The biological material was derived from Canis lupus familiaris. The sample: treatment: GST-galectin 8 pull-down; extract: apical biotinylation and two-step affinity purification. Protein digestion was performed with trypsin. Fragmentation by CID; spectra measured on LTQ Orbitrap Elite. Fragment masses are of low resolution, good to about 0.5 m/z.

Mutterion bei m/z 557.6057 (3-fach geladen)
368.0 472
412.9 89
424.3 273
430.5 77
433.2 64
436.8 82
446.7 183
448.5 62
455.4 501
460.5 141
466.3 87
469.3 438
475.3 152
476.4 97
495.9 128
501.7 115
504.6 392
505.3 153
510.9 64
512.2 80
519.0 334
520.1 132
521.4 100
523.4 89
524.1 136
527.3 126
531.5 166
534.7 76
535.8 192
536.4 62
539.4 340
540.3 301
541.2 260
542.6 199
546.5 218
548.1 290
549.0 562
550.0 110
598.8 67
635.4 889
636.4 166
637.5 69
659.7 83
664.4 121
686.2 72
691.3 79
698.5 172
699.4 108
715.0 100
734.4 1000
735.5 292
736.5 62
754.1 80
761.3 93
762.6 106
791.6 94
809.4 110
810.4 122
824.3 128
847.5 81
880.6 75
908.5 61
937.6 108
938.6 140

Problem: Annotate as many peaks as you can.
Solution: y6 (734.4); y5 (635.4); y6 2+ (368.0); b7 2+ (469.3); y8 2+ (504.6); b8 2+ (519.0); y6 isotope (735.5); y7 2+ (424.3); y11 2+ (698.5); y5 isotope (636.4); y4 (475.3); b6 (824.3); b5 (664.4); b7 (937.6); b6 2+ (412.9); y7 (847.5); b9 2+ (598.8)

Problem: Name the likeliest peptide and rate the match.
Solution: FKWSDC[Carbamidomethyl]IVC[Carbamidomethyl]NTLK
P(correct): 99%

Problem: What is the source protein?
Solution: Galectin (A0A8C0PTM7), residues 133 to 145 (shared; other genes: 10).